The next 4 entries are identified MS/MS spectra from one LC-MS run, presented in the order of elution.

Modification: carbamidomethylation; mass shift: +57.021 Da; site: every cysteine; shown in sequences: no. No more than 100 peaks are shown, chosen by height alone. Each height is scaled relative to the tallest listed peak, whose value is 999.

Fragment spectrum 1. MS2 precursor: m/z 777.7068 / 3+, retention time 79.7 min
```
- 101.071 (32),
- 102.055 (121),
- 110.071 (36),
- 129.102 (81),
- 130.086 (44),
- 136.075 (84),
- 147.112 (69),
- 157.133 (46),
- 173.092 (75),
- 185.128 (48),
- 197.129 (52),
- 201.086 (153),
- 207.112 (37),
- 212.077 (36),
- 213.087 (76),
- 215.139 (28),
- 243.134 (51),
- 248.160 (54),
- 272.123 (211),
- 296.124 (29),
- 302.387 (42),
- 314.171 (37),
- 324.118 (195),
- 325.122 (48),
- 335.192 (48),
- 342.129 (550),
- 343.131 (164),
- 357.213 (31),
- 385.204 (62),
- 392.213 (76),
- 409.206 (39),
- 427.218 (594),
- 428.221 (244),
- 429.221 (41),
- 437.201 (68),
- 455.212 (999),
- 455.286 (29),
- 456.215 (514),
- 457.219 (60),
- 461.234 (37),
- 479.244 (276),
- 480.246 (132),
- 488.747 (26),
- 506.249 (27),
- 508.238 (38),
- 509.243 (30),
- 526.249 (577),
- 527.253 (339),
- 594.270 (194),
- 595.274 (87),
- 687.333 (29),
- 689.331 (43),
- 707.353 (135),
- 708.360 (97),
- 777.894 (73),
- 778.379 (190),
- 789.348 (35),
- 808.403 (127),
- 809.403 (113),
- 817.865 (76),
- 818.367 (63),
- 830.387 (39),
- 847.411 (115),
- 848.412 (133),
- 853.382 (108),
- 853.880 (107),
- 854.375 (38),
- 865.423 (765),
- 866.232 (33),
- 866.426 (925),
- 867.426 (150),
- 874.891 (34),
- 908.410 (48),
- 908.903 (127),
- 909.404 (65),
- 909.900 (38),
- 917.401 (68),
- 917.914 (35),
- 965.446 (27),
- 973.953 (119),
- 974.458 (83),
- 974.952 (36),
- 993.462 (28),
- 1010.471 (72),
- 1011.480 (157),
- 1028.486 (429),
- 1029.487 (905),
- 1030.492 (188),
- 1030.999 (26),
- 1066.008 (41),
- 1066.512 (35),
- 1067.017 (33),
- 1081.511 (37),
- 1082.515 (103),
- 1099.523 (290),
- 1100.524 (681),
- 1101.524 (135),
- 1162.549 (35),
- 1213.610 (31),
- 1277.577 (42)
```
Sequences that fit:
* AEALLQAGHYDADAIRECAEK (firm, 99%)
Molecular formula: C98H155N29O35S | Matched intensity: 20% | Neutral mass: 2330.099 Da
Peak assignments: 101.07 immonium Q; 102.06 immonium E; 110.07 immonium H; 129.10 y1-H2O; 130.09 y1-NH3; 136.08 immonium Y; 147.11 y1; 173.09 a2; 201.09 b2; 272.12 b3; 357.21 a4; 385.20 b4; 488.75 y8 2+; 687.33 y18 3+; 789.35 y13 2+; 817.87 y14 2+; 818.37 y14 2+ isotope; 848.41 b16 2+; 853.38 y15 2+; 853.88 y15 2+ isotope; 854.38 y15 2+ 2nd isotope; 908.41 y16-H2O 2+; 908.90 y16-NH3 2+; 909.40 y16-NH3 2+ isotope; 909.90 y16-NH3 2+ 2nd isotope; 917.40 y16 2+; 917.91 y16 2+ isotope; 965.45 y17-NH3 2+; 973.95 y17 2+; 974.46 y17 2+ isotope; 974.95 y17 2+ 2nd isotope; 1028.49 b19 2+; 1066.01 y19 2+; 1066.51 y19 2+ isotope; 1067.02 y19 2+ 2nd isotope; 1162.55 y10; 1277.58 y11

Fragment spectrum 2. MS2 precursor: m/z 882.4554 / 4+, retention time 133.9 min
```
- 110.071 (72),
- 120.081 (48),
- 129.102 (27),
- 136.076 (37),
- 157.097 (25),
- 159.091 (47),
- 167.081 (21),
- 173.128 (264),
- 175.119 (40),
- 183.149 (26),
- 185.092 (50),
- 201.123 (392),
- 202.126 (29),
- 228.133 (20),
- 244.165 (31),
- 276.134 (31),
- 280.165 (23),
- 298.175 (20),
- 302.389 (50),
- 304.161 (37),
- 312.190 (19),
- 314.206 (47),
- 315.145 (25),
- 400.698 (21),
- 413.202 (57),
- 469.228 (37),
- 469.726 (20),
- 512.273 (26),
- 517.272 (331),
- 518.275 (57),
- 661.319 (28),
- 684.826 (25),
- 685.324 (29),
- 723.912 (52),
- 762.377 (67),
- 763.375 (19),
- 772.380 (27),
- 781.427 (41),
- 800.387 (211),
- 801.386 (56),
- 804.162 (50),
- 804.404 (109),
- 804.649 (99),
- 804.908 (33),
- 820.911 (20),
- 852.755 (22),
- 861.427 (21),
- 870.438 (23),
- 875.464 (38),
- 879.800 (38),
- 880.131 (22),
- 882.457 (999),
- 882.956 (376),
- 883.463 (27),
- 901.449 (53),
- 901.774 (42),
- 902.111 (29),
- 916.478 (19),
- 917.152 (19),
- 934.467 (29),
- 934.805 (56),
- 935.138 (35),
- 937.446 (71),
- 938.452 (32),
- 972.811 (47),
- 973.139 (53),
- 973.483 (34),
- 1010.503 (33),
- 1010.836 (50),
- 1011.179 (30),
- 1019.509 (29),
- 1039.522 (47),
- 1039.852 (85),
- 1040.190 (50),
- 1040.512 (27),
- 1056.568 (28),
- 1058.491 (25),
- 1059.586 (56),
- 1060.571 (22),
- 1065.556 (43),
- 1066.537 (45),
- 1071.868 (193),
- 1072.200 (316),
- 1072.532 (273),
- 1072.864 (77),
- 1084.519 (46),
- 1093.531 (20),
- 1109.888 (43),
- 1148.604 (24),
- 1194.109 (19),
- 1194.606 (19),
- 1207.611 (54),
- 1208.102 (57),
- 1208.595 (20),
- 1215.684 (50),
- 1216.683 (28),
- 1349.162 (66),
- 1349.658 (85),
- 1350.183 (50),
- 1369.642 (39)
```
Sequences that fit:
* TVIPSLDVFQLRPACQQVYNLFHPADPSASR (firm, 99%)
Molecular formula: C158H244N44O46S | Matched intensity: 72% | Neutral mass: 3525.792 Da
Peak assignments: 110.07 immonium H; 120.08 immonium F; 136.08 immonium Y; 157.10 internal-PS-CO; 167.08 internal-PS-H2O; 173.13 a2; 175.12 y1; 185.09 internal-PS; 201.12 b2; 202.13 b2 isotope; 228.13 internal-QV; 276.13 internal-FQ; 280.17 internal-IPS-H2O; 298.18 internal-IPS; 314.21 b3; 400.70 y8 2+; 413.20 internal-PSLD; 469.23 y9 2+; 469.73 y9 2+ isotope; 512.27 internal-PSLDV; 517.27 y5; 518.28 y5 isotope; 685.32 y7-H2O; 800.39 y8; 801.39 y8 isotope; 804.16 y28 4+; 804.40 y28 4+ isotope; 804.65 y28 4+ 2nd isotope; 804.91 y28 4+ 3rd isotope; 882.46 prec 4+; 901.45 y23 3+; 901.77 y23 3+ isotope; 902.11 y23 3+ 2nd isotope; 934.47 y24 3+; 934.81 y24 3+ isotope; 935.14 y24 3+ 2nd isotope; 937.45 y9; 938.45 y9 isotope; 972.81 y25 3+; 973.14 y25 3+ isotope; 973.48 y25 3+ 2nd isotope; 1010.50 y26 3+; 1010.84 y26 3+ isotope; 1011.18 y26 3+ 2nd isotope; 1039.52 y27 3+; 1039.85 y27 3+ isotope; 1040.19 y27 3+ 2nd isotope; 1040.51 y27 3+ 3rd isotope; 1071.87 y28 3+; 1072.20 y28 3+ isotope; 1072.53 y28 3+ 2nd isotope; 1072.86 y28 3+ 3rd isotope; 1084.52 y10

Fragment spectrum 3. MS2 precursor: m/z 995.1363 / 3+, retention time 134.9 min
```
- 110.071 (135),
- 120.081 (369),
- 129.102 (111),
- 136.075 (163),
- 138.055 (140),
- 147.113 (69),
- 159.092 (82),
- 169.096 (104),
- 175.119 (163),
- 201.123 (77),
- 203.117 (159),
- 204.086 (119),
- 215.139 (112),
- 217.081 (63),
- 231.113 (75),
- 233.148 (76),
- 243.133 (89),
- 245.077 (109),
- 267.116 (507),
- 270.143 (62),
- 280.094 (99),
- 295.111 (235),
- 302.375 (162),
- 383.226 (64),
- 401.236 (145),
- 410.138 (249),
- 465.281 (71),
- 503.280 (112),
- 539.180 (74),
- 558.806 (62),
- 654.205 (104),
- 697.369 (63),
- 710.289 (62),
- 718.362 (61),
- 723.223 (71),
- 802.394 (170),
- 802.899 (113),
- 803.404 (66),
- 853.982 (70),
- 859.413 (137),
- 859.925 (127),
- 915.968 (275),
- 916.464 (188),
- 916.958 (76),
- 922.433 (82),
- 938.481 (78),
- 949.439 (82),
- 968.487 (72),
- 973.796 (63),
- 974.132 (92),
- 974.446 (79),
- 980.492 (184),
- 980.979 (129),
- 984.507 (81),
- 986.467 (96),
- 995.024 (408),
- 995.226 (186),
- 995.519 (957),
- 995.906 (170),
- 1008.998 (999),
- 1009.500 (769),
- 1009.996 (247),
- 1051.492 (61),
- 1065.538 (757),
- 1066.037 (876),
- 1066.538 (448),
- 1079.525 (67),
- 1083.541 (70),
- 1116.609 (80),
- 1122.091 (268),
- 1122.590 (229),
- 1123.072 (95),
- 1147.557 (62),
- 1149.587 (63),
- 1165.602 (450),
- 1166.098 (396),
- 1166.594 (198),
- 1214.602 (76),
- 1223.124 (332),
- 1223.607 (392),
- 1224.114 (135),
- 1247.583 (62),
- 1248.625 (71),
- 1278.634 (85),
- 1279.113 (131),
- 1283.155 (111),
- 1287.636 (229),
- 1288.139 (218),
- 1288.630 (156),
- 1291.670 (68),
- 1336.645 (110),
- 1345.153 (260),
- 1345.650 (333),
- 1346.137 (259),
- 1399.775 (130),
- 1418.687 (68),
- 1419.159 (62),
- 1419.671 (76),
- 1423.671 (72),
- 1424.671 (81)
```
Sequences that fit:
* M[Oxidation]FDEDSILGELNGPLREEIVNFNCR (firm, 99%)
Molecular formula: C127H199N35O44S2 | Matched intensity: 69% | Neutral mass: 2982.387 Da
Peak assignments: 120.08 immonium F; 175.12 y1; 201.12 internal-SI; 215.14 internal-EL-CO; 217.08 internal-DE-CO; 231.11 b2-CH4SO; 243.13 internal-EL; 245.08 internal-DE; 267.12 a2; 295.11 b2; 410.14 b3; 539.18 b4; 654.21 b5; 710.29 y5; 723.22 b6-H2O; 802.39 y13 2+; 802.90 y13 2+ isotope; 803.40 y13 2+ 2nd isotope; 859.41 y14 2+; 859.93 y14 2+ isotope; 915.97 y15 2+; 916.46 y15 2+ isotope; 916.96 y15 2+ 2nd isotope; 973.80 prec-CH4SO 3+; 974.13 prec-CH4SO 3+ isotope; 980.49 y16 2+; 980.98 y16 2+ isotope; 1009.00 y17 2+; 1009.50 y17 2+ isotope; 1010.00 y17 2+ 2nd isotope; 1051.49 y8; 1065.54 y18 2+; 1066.04 y18 2+ isotope; 1066.54 y18 2+ 2nd isotope; 1079.53 b19-NH3 2+; 1122.09 y19 2+; 1122.59 y19 2+ isotope; 1165.60 y20 2+; 1166.10 y20 2+ isotope; 1166.59 y20 2+ 2nd isotope; 1214.60 y21-NH3 2+; 1223.12 y21 2+; 1223.61 y21 2+ isotope; 1224.11 y21 2+ 2nd isotope; 1278.63 y22-H2O 2+; 1279.11 y22-NH3 2+; 1287.64 y22 2+; 1288.14 y22 2+ isotope; 1288.63 y22 2+ 2nd isotope; 1336.65 y10; 1345.15 y23 2+; 1345.65 y23 2+ isotope; 1346.14 y23 2+ 2nd isotope; 1418.69 y24 2+

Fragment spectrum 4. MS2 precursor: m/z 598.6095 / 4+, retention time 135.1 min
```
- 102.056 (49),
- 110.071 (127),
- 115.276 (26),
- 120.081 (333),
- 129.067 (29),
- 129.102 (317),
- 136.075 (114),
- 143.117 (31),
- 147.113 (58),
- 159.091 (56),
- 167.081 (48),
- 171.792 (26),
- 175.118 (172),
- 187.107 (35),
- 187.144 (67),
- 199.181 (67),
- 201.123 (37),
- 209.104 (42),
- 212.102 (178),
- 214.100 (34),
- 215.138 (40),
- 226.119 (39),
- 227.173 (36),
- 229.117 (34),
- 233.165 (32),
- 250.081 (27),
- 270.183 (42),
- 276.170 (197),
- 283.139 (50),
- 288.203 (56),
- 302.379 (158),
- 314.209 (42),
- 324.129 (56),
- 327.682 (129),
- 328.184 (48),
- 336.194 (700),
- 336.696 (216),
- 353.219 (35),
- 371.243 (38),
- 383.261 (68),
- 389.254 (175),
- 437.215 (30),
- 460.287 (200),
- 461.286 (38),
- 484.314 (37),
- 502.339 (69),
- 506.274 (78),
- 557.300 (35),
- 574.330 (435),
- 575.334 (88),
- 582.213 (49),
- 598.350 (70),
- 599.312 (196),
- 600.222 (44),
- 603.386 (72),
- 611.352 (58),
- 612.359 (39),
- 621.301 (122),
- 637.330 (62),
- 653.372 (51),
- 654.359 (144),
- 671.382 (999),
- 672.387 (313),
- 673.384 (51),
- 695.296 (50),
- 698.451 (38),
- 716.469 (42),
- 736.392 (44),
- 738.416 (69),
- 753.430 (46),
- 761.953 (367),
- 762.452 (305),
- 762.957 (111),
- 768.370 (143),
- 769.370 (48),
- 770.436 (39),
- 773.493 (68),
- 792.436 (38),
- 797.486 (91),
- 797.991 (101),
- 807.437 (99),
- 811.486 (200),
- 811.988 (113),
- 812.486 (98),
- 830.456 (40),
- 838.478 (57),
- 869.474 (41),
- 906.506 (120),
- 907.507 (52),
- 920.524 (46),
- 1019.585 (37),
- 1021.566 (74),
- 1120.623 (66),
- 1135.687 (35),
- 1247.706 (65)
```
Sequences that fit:
* FKLLTLGLSLLHADVVPNATIR (firm, 99%)
Molecular formula: C111H187N29O29 | Matched intensity: 67% | Neutral mass: 2390.409 Da
Peak assignments: 110.07 immonium H; 120.08 immonium F; 175.12 y1; 187.14 internal-LT-CO; 199.18 internal-LL-CO; 201.12 internal-LS; 209.10 internal-HA; 212.10 internal-PN; 215.14 internal-LT; 227.17 internal-LL; 276.17 b2; 283.14 internal-PNA; 288.20 y2; 314.21 internal-LSL; 324.13 internal-HAD; 327.68 y6-NH3 2+; 328.18 y6-NH3 2+ isotope; 336.19 y6 2+; 336.70 y6 2+ isotope; 371.24 b3-H2O; 389.25 b3; 437.22 internal-LHAD; 460.29 y4; 461.29 y4 isotope; 502.34 b4; 557.30 y5-NH3; 574.33 y5; 575.33 y5 isotope; 603.39 b5; 653.37 y12 2+; 654.36 y6-NH3; 671.38 y6; 672.39 y6 isotope; 673.38 y6 2nd isotope; 716.47 b6; 753.43 y14 2+; 761.95 b14 2+; 762.45 b14 2+ isotope; 762.96 b14 2+ 2nd isotope; 773.49 b7; 811.49 b15 2+; 811.99 b15 2+ isotope; 812.49 b15 2+ 2nd isotope; 838.48 y16 2+

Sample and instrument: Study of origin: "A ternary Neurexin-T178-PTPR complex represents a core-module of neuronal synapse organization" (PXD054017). Species listed for the study: Mus musculus and Rattus norvegicus. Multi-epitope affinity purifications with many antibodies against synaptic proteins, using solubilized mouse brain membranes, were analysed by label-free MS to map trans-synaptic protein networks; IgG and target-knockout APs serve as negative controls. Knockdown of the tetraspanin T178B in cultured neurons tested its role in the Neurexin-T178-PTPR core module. Digestion enzyme: trypsin. The spectra were recorded with HCD fragmentation.